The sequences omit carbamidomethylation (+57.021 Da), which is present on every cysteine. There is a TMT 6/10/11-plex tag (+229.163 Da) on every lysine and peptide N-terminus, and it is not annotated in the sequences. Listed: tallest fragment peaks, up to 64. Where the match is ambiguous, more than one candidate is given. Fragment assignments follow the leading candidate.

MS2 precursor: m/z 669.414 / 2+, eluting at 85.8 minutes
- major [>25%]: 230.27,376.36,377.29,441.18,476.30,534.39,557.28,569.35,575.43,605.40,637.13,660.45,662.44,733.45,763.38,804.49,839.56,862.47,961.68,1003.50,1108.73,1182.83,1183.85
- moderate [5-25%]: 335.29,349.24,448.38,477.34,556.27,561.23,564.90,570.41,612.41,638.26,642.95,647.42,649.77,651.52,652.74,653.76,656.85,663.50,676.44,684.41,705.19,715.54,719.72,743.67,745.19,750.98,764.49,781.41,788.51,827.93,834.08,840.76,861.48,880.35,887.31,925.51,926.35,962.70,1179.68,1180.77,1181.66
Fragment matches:
  349.24 a1
  376.36 y1
  377.29 b1
  448.38 a2
  476.30 b2
  477.34 y2
  534.39 y3
  575.43 b3
  605.40 y4
  660.45 p-H2O++
  662.44 b4
  676.44 y5
  715.54 b5-H2O
  733.45 b5
  763.38 y6
  764.49 y6 M+1
  804.49 b6
  861.48 b7
  862.47 y7
  961.68 y8
  962.70 y8 M+1
Suggested sequence: FVVSAAGTK
ID confidence: 99%
PTMs: only the fixed ones
Formula: C56[13C]8H106N12[15N]2O16
Calculated monoisotopic mass: 1336.8120 Da
Explained intensity: 54%
Bonds covered: 8 of 8
From protein: MAGE family (PAPYR_8000, A0ABQ8UGZ9)
Species: Paratrimastix pyriformis

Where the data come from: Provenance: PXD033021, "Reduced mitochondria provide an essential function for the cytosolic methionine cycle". The sample derives from Paratrimastix pyriformis. Conditions of this sample: material: cells; tmt channels: differential centrifugation subcellular fractions (LOPIT). The peptides result from digestion with trypsin. Mass spectrometer Orbitrap Fusion, fragmentation CID. The fragment scans are low resolution (about ±0.5 m/z).